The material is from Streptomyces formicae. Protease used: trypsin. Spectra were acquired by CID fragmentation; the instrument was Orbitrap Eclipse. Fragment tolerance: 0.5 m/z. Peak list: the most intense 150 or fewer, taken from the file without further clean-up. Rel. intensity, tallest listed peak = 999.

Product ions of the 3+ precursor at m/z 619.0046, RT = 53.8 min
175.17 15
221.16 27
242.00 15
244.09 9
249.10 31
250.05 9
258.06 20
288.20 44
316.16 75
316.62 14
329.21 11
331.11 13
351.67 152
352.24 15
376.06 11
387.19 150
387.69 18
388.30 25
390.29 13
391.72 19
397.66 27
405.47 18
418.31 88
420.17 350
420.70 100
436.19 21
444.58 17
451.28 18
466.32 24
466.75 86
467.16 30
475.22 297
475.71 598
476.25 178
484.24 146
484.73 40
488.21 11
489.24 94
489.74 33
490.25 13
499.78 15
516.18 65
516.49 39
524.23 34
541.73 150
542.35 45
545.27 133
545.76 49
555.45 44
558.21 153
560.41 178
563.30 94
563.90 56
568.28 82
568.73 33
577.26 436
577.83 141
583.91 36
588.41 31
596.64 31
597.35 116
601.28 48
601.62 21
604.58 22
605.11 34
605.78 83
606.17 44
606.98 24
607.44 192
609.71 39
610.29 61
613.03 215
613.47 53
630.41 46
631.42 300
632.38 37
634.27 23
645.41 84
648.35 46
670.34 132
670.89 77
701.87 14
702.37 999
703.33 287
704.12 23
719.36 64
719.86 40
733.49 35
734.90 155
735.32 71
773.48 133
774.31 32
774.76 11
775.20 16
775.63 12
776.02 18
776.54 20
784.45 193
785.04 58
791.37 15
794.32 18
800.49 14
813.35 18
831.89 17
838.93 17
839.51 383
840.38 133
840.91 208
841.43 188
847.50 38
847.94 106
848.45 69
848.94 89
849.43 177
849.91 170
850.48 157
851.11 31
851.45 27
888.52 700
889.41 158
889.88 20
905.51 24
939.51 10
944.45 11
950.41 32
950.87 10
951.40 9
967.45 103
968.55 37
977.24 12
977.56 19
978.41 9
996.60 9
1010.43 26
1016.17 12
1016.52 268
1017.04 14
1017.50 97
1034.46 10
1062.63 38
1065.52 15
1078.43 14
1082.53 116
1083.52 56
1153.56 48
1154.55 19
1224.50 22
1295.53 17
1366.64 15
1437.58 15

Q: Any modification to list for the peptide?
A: Yes, it bears a TMTpro tag on the N-terminus.

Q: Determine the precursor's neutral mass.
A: Result 1853.992 Da; calc: (m/z − 1.00728) × 3.

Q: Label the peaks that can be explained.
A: y6 at 702.37 | b7 at 888.52 | y10 2+ or b9 2+ at 577.26 | y7 at 839.51 | y7 2+ at 420.17 | b4 at 631.42 | y8-H2O 2+ at 475.22 | y6 iso1 at 703.33 | b8 at 1016.52 | b14 2+ at 840.91 | b13 2+ at 784.45 | b3 at 560.41 | b7 iso1 at 889.41 | b12 2+ at 734.90 | y6 2+ or b5 2+ at 351.67 | y3 at 387.19 | y9 2+ at 541.73 | y8 2+ at 484.24 | y7 iso1 at 840.38 | b6 at 773.48 | b11 2+ at 670.34 | y9 at 1082.53 | y8 at 967.45 | b2 at 489.24 | b1 at 418.31 | y5 at 645.41 | b10 2+ at 605.78 | b9-H2O 2+ or y10-H2O 2+ at 568.28 | y14 2+ at 719.36 | y9 iso1 at 1083.52 | y12 2+ at 648.35 | y2 at 288.20 | b4 iso1 at 632.38 | y8 iso1 at 968.55 | b6 iso1 at 774.31 | y11 at 1224.50

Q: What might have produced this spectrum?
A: (tmtpro)-IAAAAADQHGEEVLR
Estimated probability: 99%

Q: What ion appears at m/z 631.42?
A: The identity of the m/z 631.42 peak is b4: the first 4 residues (IAAA), charge 1+.

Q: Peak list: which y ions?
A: y2, y3, y5, y6, y7, y8, y9, y11, y12 and y14.

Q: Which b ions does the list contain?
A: b1, b2, b3, b4, b6, b7, b8, b10, b11, b12, b13 and b14.